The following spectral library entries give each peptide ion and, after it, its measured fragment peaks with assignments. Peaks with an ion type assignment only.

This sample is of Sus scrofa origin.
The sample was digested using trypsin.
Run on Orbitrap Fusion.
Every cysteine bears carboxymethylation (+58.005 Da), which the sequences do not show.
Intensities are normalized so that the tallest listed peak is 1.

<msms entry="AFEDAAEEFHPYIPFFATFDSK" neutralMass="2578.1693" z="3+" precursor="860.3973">
<mz_values>191.118 219.113 234.145 245.130 249.123 277.119 348.156 349.172 496.235 530.266 597.288 668.328 815.395 923.449 962.454 987.975 988.474 1023.488 1059.008 1059.515 1116.524 1117.024 1172.045 1172.539 1181.043 1432.715</mz_values>
<intensity_values>1.000 0.360 0.167 0.041 0.089 0.083 0.059 0.058 0.061 0.108 0.119 0.081 0.150 0.086 0.088 0.093 0.155 0.336 0.182 0.812 0.434 0.716 0.132 0.331 0.330 0.530</intensity_values>
<ion>"a2" "b2" "y2" "int PF" "int TF" "int FE" "b3" "y3" "y4" "y9²⁺" "y5" "y6" "y7" "y15²⁺" "y8" "y16²⁺" "y16²⁺+i" "y17²⁺" "y18²⁺" "y9" "y19²⁺" "y19²⁺+i" "y20-H2O²⁺" "y20-NH3²⁺" "y20²⁺" "y12"</ion>
</msms>
Estimated probability: 99%

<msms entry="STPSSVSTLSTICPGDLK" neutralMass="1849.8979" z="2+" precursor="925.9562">
<mz_values>157.096 185.092 260.197 371.193 373.173 458.225 529.300 541.262 559.277 628.299 690.315 803.397 822.905 831.920 842.427 904.442 916.963 991.478 1104.561 1205.609 1292.640 1391.713 1478.737 1662.822</mz_values>
<intensity_values>0.062 0.064 0.131 0.158 0.043 0.072 0.663 0.163 0.051 0.045 0.620 0.155 0.068 0.663 0.100 0.349 0.052 0.917 0.321 0.404 1.000 0.206 0.147 0.091</intensity_values>
<ion>"int PS-CO" "int PS" "y2" "int PSSV" "b4" "int PSSVS" "y5" "b6-H2O" "b6" "b7-H2O" "y6" "y7" "y16-H2O²⁺" "y16²⁺" "b9-H2O" "y8" "precursor-H2O²⁺" "y9" "y10" "y11" "y12" "y13" "y14" "y16"</ion>
</msms>
Estimated probability: 99%